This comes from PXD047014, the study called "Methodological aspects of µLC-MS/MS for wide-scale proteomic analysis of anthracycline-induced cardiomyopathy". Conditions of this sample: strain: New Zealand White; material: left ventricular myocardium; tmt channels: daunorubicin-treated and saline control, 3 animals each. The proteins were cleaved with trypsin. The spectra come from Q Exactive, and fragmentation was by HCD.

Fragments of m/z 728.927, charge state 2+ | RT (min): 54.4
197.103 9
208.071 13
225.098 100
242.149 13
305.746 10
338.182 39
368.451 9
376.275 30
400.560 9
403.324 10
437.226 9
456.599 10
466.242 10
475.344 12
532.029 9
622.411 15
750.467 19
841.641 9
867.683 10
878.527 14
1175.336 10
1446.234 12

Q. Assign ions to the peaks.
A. y1 (376.275); y2 (475.344); y3 (622.411); y4 (750.467); y5 (878.527); b2 (225.098); b3 (338.182); b4 (466.242); a2 (197.103); int LQ (242.149)

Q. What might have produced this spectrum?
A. SHLQLQQFVK[TMT6plex] - 0.99

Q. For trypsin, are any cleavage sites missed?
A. No missed sites.